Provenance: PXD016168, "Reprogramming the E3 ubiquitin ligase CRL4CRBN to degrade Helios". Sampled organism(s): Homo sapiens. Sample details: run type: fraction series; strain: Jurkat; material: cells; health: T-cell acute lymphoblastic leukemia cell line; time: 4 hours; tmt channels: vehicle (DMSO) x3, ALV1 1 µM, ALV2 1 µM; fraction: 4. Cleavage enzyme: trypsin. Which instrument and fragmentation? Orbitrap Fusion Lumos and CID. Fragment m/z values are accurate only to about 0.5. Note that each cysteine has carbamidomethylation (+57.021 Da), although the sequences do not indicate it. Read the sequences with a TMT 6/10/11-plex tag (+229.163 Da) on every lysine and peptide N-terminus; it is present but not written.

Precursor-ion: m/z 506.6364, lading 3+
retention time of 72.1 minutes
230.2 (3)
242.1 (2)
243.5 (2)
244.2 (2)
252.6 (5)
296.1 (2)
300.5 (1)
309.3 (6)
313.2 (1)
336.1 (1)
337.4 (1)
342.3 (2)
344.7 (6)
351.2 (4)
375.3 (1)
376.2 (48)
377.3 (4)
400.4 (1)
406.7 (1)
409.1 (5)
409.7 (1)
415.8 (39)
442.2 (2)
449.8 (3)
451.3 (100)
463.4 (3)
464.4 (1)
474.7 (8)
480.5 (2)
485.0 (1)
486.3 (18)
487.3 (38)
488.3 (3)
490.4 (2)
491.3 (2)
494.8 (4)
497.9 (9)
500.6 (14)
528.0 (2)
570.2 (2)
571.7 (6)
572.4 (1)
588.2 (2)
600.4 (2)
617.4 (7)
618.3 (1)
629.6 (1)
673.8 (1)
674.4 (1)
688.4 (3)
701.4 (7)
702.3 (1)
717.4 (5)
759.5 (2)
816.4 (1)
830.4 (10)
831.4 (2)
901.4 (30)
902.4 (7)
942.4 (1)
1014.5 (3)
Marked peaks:
y1	376.2
y2(2+)	252.6
y3	617.4
y3(2+)	309.3
y4	688.4
y4(2+)	344.7
b3	487.3
b4	588.2
b5	701.4
b5(2+)	351.2
b6	830.4
b6(2+)	415.8
b7	901.4
b7(2+)	451.3
b8	1014.5
y2-H2O	486.3
precursor-H2O(3+)	500.6
y1 isotope	377.3
b3 isotope	488.3
y3 isotope	618.3
b5 isotope	702.3
b6 isotope	831.4
b7 isotope	902.4
Assignment: AADTIEALQK
Confidence: 99%
Chemical formula: C61[13C]8H118N14[15N]2O21 | Monoisotopic mass: 1516.8867 Da | Species: Homo sapiens | Order taken from the database: A1-D3